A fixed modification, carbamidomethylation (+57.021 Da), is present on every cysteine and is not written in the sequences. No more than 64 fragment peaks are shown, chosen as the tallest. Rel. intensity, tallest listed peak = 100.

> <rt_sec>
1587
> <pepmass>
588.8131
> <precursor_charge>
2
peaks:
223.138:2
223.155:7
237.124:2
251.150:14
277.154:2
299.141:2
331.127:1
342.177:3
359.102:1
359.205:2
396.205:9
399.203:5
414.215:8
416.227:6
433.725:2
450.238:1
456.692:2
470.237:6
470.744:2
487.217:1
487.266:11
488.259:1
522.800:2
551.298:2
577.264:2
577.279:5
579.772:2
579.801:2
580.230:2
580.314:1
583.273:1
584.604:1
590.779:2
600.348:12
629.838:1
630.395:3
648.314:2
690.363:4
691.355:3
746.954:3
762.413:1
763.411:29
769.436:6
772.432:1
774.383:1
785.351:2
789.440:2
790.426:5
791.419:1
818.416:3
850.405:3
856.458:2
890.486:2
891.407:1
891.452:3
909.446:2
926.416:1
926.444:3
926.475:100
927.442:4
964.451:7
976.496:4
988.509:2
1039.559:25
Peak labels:
- 359.205: y3+ +PSR
- 416.227: y4+ +G
- 487.266: y5+ +A
- 600.348: y6+ +L
- 763.411: y7+ +Y
- 926.475: y8+ +Y
- 1039.559: y9+ +I
- 251.150: b2+ +HI
- 414.215: b3+ +Y
- 577.279: b4+ +Y
- 690.363: b5+ +L
- 818.416: b7+ +AG
- 342.177: y3-NH3+
- 399.203: y4-NH3+
- 470.237: y5-NH3+
- 909.446: y8-NH3+
- 396.205: b3-H2O+
- 223.155: a2+
- 790.426: a7+
- 277.154: int IY
Plausible peptides:
1) HIYYLAGPSR 99%
Chemical formula: C55H81N15O14; Matched intensity: 73%; Bond coverage: 7 of 9; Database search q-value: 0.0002; Measured neutral mass: 1175.612 Da; Residues the ladder does not order: P8-R10

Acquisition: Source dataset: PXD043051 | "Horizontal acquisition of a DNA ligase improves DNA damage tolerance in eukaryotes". The specimen is from Adineta vaga. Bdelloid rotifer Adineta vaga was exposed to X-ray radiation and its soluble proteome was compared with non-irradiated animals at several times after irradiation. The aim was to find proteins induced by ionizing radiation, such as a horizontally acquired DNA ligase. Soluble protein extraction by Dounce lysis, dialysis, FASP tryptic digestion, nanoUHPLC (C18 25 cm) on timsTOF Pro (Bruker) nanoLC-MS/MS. Sample details: material: whole animal soluble protein extract. Proteins were cut into peptides with trypsin. MS used: timsTOF Pro.